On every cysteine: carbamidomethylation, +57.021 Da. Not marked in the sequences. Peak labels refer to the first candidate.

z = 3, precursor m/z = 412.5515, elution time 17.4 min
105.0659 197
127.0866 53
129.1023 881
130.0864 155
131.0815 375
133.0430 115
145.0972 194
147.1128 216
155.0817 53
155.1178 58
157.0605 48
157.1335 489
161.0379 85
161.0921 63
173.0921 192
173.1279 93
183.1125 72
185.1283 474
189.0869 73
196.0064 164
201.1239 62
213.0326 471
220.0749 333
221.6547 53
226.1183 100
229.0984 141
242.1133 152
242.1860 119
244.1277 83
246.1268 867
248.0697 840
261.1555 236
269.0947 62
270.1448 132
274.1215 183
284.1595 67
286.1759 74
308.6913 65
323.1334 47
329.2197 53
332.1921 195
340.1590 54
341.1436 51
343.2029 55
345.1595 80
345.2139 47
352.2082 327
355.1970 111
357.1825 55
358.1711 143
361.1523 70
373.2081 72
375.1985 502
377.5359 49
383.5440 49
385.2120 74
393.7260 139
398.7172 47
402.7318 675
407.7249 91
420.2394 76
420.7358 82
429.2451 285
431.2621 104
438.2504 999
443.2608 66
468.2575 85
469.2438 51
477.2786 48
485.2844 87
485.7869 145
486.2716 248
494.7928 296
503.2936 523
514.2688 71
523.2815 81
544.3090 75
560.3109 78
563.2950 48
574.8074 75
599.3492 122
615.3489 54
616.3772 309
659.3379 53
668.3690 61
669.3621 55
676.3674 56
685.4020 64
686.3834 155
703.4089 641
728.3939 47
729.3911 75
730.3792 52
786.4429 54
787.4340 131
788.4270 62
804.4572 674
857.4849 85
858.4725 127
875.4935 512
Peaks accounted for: {"147.1128": "y1", "261.1555": "y2", "131.0815": "y2++", "375.1985": "y3", "503.2936": "y4", "616.3772": "y5", "308.6913": "y5++", "703.4089": "y6", "352.2082": "y6++", "804.4572": "y7", "402.7318": "y7++", "875.4935": "y8", "438.2504": "y8++", "494.7928": "y9++", "574.8074": "y10++", "383.5440": "y10+++", "248.0697": "b2", "361.1523": "b3", "129.1023": "y1-H2O", "130.0864": "y1-NH3", "244.1277": "y2-NH3", "358.1711": "y3-NH3", "485.2844": "y4-H2O", "486.2716": "y4-NH3", "599.3492": "y5-NH3", "685.4020": "y6-H2O", "686.3834": "y6-NH3", "343.2029": "y6-H2O++", "786.4429": "y7-H2O", "787.4340": "y7-NH3", "393.7260": "y7-H2O++", "857.4849": "y8-H2O", "858.4725": "y8-NH3", "429.2451": "y8-H2O++", "485.7869": "y9-H2O++", "220.0749": "a2", "145.0972": "int. AT-CO", "155.0817": "int. AT-H2O", "157.1335": "int. IA-CO", "161.0921": "int. TS-CO", "173.0921": "int. AT", "173.1279": "int. SL-CO", "183.1125": "int. SL-H2O", "185.1283": "int. IA", "189.0869": "int. TS", "201.1239": "int. SL", "242.1860": "int. LK", "246.1268": "int. CI-CO", "274.1215": "int. CI", "286.1759": "int. IAT", "329.2197": "int. SLK", "345.1595": "int. CIA", "373.2081": "int. IATS", "443.2608": "int. SLKN", "133.0430": "imm. C(cam)"}
Candidate peptides:
  SCIATSLKNNK | 99%
Mods: only the fixed ones
Theoretical neutral mass: 1234.6340 Da
Precursor mass error: -1.1 ppm
Matched intensity: 78%
Order not shown by the fragments: none

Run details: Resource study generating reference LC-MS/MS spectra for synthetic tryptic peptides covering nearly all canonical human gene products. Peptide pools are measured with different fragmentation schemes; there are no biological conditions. Sample details: run type: standard. Fragmentation by HCD. Origin: chemical peptide synthesis.